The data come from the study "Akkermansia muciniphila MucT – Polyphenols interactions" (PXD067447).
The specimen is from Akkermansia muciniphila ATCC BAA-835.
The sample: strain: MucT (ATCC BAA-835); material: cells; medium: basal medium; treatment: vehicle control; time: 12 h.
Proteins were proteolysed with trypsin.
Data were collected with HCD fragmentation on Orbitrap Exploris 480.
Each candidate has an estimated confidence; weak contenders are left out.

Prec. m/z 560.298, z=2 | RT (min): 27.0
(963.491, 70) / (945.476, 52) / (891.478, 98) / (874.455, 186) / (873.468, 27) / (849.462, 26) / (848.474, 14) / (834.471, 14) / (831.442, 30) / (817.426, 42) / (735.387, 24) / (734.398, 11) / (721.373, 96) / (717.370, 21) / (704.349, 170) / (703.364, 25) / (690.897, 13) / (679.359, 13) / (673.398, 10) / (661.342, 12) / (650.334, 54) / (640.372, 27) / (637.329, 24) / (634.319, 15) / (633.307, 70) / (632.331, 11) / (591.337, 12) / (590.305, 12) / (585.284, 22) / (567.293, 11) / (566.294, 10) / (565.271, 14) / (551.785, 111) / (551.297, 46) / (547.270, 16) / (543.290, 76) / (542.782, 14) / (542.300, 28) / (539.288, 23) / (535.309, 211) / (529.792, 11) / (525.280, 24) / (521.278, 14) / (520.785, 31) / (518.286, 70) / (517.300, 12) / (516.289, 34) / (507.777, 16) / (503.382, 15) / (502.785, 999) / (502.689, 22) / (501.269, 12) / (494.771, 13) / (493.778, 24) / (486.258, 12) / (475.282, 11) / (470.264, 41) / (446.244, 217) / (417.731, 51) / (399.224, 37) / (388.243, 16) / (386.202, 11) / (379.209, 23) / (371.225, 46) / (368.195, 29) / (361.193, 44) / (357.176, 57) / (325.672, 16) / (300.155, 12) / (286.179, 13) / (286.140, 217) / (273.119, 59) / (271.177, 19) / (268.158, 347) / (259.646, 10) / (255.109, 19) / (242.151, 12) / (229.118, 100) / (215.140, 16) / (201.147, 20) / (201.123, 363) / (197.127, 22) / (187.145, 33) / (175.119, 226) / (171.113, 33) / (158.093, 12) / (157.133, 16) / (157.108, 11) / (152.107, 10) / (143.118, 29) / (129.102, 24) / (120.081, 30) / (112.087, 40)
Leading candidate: DIGLADFGRR
Posterior probability: 99%
Mods: none
Theoretical neutral mass: 1118.5833 Da
Share of listed intensity explained: 73%
Backbone bonds with an ion: 8 of 9
Protein: Adenosylhomocysteinase (ahcY, B2UR10)
Protein positions: 12-21
Taxon: Akkermansia muciniphila
Neutral mass: 1118.581 Da
Residues whose order the peaks leave open: G8-R9
Identified fragments: y9++ = 502.785, a2 = 201.123, y1 = 175.119, y8++ = 446.244, b3 = 286.140, y4 = 535.309, y8-NH3 = 874.455, y6-NH3 = 704.349, parent-NH3++ = 551.785, b2 = 229.118, y8 = 891.478, y6 = 721.373, y4-NH3 = 518.286, y5-NH3 = 633.307, GLAD internal = 357.176, y5 = 650.334, b9 = 945.476, y7++ = 417.731, parent-H2O++ = 551.297, y6++ = 361.193, y7-NH3 = 817.426, b5 = 470.264, R-NH3 immonium = 112.087, b4 = 399.224, IG internal = 171.113, F immonium = 120.081, IG-CO internal = 143.118, y8-H2O = 873.468, y6-H2O = 703.364, y9-H2O++ = 493.778, b6 = 585.284, y3 = 388.243, y5++ = 325.672, y4-H2O = 517.300, GLA internal = 242.151, y1-NH3 = 158.093, LAD internal = 300.155, y5-H2O = 632.331, y1-H2O = 157.108